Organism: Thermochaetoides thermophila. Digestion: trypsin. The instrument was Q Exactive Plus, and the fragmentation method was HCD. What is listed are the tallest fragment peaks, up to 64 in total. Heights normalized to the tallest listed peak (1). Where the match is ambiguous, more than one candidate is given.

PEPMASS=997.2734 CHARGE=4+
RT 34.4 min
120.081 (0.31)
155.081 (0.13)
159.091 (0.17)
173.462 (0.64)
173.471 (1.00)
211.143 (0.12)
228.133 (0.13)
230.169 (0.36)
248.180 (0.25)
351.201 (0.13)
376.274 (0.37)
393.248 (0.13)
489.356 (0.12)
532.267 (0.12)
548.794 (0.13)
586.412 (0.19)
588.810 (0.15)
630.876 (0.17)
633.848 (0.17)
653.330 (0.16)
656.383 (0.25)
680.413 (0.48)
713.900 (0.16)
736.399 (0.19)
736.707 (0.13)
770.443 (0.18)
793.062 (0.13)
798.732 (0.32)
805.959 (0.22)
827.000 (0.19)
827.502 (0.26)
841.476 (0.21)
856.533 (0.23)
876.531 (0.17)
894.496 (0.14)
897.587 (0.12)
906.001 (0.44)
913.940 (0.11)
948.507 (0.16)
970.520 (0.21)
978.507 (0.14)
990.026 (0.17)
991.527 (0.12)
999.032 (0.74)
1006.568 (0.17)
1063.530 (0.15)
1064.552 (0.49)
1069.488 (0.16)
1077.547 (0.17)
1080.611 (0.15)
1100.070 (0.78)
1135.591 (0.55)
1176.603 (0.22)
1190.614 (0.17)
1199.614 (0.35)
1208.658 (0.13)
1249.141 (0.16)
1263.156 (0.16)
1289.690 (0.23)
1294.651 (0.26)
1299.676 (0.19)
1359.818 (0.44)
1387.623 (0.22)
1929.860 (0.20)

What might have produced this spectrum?
AAFDEGK[TMT6plex]DLLVTVQAAMGEEAAIDFK[TMT6plex]ENTSK[TMT6plex]
Conf.: 90%

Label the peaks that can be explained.
imm. F 120.081
int. VQ 228.133
tag ion 230.169
y1 376.274
b8²⁺ 532.267
b9²⁺ 588.810
y7²⁺ 656.383
y8²⁺ 713.900
b12-H2O²⁺ 736.399
y9²⁺ 770.443
y10²⁺ 805.959
y11²⁺ 841.476
b15²⁺ 894.496
y12²⁺ 906.001
b7 948.507
y13²⁺ 970.520
y14-H2O²⁺ 990.026
y14²⁺ 999.032
b8 1063.530
y15²⁺ 1064.552
y16²⁺ 1100.070
y17²⁺ 1135.591
b9 1176.603
y18-H2O²⁺ 1190.614
y18²⁺ 1199.614
y19²⁺ 1249.141
b10 1289.690
y20²⁺ 1299.676